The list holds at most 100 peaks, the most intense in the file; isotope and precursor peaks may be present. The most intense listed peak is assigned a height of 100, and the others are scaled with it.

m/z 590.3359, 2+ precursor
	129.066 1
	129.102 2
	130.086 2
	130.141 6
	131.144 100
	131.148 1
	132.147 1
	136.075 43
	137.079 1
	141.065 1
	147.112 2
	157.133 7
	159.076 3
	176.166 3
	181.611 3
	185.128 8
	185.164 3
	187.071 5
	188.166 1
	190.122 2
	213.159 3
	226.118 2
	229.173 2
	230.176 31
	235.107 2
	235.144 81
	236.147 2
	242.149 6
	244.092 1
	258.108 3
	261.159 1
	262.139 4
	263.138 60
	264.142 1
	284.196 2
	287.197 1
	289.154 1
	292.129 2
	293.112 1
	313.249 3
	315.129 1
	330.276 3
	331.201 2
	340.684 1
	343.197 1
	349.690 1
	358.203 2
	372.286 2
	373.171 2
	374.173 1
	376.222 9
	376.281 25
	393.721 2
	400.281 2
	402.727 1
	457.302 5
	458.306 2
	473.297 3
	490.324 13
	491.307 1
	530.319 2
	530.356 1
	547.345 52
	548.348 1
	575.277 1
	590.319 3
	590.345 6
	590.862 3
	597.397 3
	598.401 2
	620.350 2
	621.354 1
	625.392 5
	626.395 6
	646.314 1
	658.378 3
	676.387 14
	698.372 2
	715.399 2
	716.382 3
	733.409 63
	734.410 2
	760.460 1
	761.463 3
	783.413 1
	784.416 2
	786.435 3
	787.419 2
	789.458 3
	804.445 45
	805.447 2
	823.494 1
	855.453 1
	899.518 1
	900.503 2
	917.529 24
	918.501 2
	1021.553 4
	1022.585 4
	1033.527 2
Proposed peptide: YVLAGEGNK[TMT6plex]
Match confidence: confident
Calculated monoisotopic mass: 1178.6498 Da; Share of listed intensity explained: 81%; Protein match: Enolase (eno, P0A6Q1); Location: 258-266; Precursor neutral mass: 1178.657 Da; Order taken from the database: Y1-V2
Annotation: reporter ion (131.144), a_2 (235.144), y_5 (733.409), b_2 (263.138), y_3 (547.345), y_6 (804.445), imm Y (136.075), y_1 (376.281), y_7 (917.529), y_4 (676.387), y_2 (490.324), b_3 (376.222), int. LA (185.128), int. LA-CO (157.133), reporter ion (130.141), int. LAG (242.149), int. GE (187.071), int. VL (213.159), int. VL-CO (185.164), y_6-H2O (786.435), int. AGE (258.108), y_4-H2O (658.378), y_2-NH3 (473.297), y_5-NH3 (716.382), int. GE-CO (159.076), y_3-NH3 (530.319), y_5-H2O (715.399), a_2 M+1 (236.147), y_6-NH3 (787.419), y_5 M+1 (734.410), y_6 M+1 (805.447), y_6-H2O++ (393.721), y_5-H2O++ (358.203), y_7-NH3 (900.503), int. VLA (284.196), reporter ion M+1 (132.147), int. AG (129.066), imm Y M+1 (137.079), y_7-H2O (899.518), int. GEG (244.092), y_6++ (402.727), reporter ion (131.148), int. AGEG (315.129), y_3 M+1 (548.348), b_2 M+1 (264.142)

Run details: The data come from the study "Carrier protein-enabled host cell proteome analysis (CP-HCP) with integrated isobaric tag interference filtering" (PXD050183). The sample under study is from Escherichia coli. DH5-alpha E. coli grown in LB, lysed, trypsin-digested, TMT-labelled and multiplexed with varying carrier proteome and BSA; analysed on Orbitrap Fusion by data-dependent MS2 or SPS-MS3 with real-time search. Peptides were generated by digestion with trypsin. The spectra come from Orbitrap Fusion, and fragmentation was by HCD.